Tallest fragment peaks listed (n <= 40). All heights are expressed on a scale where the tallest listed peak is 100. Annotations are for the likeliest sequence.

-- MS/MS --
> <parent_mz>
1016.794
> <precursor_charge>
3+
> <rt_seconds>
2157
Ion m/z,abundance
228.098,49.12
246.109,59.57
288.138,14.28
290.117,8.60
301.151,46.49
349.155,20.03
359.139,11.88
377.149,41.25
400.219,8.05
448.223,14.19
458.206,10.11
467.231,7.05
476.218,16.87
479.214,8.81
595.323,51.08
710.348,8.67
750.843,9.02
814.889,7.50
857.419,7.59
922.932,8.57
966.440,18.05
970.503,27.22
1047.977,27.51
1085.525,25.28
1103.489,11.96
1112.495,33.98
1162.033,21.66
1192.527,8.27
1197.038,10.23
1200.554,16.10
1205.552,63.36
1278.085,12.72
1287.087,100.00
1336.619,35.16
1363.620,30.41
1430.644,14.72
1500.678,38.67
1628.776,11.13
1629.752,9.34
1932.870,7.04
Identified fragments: y3 +YER at 467.231; y4 +K at 595.323; y5 +D at 710.348; y6 +F at 857.419; y7 +L at 970.503; y8 +D at 1085.525; y9 +D at 1200.554; y10 +Y at 1363.620; y11 +H at 1500.678; y11^2 at 750.843; y12 +K at 1628.776; y12^2 at 814.889; y14^2 +SE at 922.932; y15^2 +S at 966.440; y16^2 +Y at 1047.977; y17^2 +E at 1112.495; y18^2 +V at 1162.033; y19^2 +S at 1205.552; y20^2 +Y at 1287.087; y21^2 +V at 1336.619; y23^2 +GM at 1430.644; b3 +STG at 246.109; b4 +M at 377.149; b5 +V at 476.218; y17-18^2 at 1103.489; y19-17^2 at 1197.038; y20-18^2 at 1278.085; b3-18 at 228.098; b4-18 at 359.139; b5-18 at 458.206; a4 at 349.155; a5 at 448.223; GMV internal at 288.138; TGM internal at 290.117; YSVE internal at 479.214
Putative peptide: STGMVYSVEYSSEKHYDDLFDKYER
Estimated probability: 99%
Modifications: none; Elemental formula: C135H194N32O47S; Matched intensity: 91%; From protein: Vitellogenin B (A0A4Y5R7W2); Neutral mass: 3047.360 Da

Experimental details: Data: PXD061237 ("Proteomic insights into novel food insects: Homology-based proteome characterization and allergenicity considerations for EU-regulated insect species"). Six edible insect species were profiled by nanoflow LC-MS/MS to build homology-based protein databases and detect allergens. The design compares species rather than treatments. Sample conditions: material: dried whole insect powder. Enzyme used for proteolysis: trypsin. Acquisition was done on Q Exactive HF.